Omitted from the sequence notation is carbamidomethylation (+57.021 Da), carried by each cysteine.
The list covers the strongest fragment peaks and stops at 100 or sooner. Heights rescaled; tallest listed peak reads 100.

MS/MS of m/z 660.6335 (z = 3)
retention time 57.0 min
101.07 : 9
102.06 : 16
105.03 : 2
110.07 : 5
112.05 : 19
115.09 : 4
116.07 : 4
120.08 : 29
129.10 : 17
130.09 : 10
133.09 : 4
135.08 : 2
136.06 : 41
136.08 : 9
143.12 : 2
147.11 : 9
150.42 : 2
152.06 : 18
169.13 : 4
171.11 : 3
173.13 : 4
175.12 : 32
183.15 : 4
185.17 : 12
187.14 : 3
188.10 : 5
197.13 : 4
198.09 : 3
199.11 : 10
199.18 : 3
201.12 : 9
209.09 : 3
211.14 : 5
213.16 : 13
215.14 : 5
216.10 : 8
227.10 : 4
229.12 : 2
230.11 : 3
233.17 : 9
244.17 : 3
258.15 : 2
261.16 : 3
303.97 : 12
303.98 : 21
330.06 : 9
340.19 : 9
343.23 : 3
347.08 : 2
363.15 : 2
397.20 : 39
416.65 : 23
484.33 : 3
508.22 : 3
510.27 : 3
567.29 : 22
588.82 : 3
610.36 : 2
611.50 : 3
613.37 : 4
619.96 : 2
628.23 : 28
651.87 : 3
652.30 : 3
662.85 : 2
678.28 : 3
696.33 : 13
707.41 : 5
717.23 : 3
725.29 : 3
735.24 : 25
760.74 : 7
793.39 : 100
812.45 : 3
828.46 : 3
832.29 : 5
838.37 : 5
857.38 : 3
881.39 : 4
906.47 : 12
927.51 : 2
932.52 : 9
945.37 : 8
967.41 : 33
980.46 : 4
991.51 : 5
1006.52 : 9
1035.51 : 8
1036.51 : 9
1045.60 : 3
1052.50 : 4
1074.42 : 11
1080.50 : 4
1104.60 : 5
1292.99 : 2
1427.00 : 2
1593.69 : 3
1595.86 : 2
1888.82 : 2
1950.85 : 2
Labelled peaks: no assignments
Plausible peptides: none found
Measured neutral mass: 1978.879 Da

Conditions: Biological source: Mus musculus. The enzyme used for digestion was trypsin. Spectra were acquired by HCD fragmentation.